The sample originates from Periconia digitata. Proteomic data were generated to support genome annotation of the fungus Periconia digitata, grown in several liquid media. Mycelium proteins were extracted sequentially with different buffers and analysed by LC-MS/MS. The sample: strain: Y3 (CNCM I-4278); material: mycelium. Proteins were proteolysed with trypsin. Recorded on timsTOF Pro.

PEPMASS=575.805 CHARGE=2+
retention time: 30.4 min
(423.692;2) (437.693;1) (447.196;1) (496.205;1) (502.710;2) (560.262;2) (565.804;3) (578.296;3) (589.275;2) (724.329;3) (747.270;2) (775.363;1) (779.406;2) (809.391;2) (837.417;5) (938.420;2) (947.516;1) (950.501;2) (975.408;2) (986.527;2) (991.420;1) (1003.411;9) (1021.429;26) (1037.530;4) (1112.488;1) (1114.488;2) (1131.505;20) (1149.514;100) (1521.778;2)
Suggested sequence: LSILMEGPYK
Assignment confidence: 90%
Elemental formula: C53H87N11O15S
Backbone bonds with an ion: 4 of 9
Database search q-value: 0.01
From protein: Uncharacterized protein (PDIGIT_LOCUS15245, A0A9W4UX82)
Position in protein: 606-615
Precursor neutral mass: 1149.595 Da
Residues whose order the peaks leave open: M5-K10
Marked peaks:
y6 724.329
y7 837.417
y8 950.501
y9 1037.530